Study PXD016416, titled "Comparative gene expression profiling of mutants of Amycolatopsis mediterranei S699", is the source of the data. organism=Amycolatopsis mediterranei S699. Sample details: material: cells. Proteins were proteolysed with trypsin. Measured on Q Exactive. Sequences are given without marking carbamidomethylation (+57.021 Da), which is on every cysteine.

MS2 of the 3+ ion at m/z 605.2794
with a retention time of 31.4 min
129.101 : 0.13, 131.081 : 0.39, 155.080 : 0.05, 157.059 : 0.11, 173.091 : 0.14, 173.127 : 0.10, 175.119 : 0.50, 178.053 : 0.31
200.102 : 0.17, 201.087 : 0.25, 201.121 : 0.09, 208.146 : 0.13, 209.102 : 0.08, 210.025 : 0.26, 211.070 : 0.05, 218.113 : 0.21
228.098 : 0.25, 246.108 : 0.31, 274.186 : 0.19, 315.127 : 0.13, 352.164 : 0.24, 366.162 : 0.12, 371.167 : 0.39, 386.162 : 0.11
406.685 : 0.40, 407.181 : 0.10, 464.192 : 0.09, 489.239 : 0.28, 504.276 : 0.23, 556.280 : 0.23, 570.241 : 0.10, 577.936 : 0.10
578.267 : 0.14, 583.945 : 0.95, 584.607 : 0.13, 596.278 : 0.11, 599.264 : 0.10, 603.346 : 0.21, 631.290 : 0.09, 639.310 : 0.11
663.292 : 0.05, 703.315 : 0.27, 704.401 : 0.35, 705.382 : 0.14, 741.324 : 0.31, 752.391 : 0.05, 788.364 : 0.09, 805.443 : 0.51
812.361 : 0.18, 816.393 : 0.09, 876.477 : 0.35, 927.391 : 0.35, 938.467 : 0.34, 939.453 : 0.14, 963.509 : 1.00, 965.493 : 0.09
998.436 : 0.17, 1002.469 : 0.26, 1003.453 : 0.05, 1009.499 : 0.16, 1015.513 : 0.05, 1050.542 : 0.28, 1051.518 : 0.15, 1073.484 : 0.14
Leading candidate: ARAEQM(ox)LADAHDQADR (very strong)
Modifications: oxidation on M6
Molecular formula: C71H116N26O28S
Calculated monoisotopic mass: 1812.8173 Da
Mass error: -0.5 ppm
Bonds covered: 8 of 15
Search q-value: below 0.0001
Order not shown by the fragments: A1-Q5, H11-D12, Q13-D15
Fragment assignments: 175.119 -> y1+, 315.127 -> int. DQA, 352.164 -> b6++, 371.167 -> y6++, 406.685 -> y7++, 464.192 -> y8++, 489.239 -> y4+, 556.280 -> b5+, 583.945 -> precursor-CH4SO+++, 663.292 -> b12++, 703.315 -> b6+, 741.324 -> y6+, 812.361 -> y7+, 816.393 -> b7+, 927.391 -> y8+, 938.467 -> b9-CH4SO+, 998.436 -> y9+, 1002.469 -> b9+, 1009.499 -> b10-CH4SO+, 1073.484 -> b10+